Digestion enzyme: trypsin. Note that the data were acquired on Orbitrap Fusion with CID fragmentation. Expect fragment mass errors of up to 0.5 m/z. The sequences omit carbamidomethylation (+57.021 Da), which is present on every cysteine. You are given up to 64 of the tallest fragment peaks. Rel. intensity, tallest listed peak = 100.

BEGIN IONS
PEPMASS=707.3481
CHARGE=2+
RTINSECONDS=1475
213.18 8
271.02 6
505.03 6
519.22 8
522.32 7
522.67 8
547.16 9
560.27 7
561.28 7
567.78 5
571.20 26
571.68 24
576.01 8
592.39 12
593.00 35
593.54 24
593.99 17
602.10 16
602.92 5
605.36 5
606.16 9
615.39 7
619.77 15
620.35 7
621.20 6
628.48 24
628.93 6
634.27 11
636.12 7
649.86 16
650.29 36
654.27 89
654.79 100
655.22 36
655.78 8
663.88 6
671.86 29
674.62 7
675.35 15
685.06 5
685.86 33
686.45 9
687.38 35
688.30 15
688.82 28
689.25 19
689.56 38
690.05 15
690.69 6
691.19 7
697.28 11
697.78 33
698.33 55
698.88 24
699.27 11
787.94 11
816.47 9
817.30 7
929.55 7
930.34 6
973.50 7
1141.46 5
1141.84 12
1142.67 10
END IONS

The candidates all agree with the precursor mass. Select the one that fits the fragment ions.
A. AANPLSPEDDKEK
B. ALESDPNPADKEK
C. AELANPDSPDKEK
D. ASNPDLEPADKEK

ASNPDLEPADKEK, listed as D.

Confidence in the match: near certain
Fragment ions: 519.22 is y(4)+, 687.38 is y(6)+, 816.47 is y(7)+, 929.55 is y(8)+, 522.67 is y(9)++, 1141.46 is y(10)+, 571.20 is y(10)++, 628.48 is y(11)++, 671.86 is y(12)++, 634.27 is b(12)++, 698.33 is prec-H2O++, 688.30 is y(6)+ M+1